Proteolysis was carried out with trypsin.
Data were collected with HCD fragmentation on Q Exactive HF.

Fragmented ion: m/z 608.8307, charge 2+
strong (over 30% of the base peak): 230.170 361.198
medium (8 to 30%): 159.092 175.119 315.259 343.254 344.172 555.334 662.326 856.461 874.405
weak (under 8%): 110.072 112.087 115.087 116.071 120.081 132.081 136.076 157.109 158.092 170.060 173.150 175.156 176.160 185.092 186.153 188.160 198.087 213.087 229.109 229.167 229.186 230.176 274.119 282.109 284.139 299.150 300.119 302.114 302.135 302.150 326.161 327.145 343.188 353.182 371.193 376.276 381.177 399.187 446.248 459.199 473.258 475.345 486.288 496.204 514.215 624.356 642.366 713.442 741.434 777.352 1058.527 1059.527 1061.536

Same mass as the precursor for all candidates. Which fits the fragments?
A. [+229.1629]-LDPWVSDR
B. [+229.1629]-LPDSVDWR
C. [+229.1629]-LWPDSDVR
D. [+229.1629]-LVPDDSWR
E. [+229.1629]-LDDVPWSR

Candidate B. Totals of matched b and y ions: 5 for A, 10 for B, 3 for C, 5 for D and 3 for E.

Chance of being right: 99%
Fragment matches: 361.198 is y2 | 230.170 is intact tag | 343.254 is b1 | 315.259 is a1 | 175.119 is y1 | 159.092 is Imm-W | 555.334 is b3 | 344.172 is y2-17 | 856.461 is b6 | 662.326 is y5 | 874.405 is y7 | 642.366 is b4 | 514.215 is internal PDSVD | 300.119 is internal PDS | 158.092 is y1-17 | 213.087 is internal PD | 274.119 is internal DW-28 | 282.109 is internal PDS-18 | 112.087 is Imm-R-17 | 713.442 is a5 | 302.114 is internal DW | 741.434 is b5 | 157.109 is y1-18 | 343.188 is y2-18 | 302.135 is internal DSV | 185.092 is internal PD-28 | 624.356 is b4-18 | 459.199 is y3-17 | 399.187 is internal PDSV | 777.352 is y6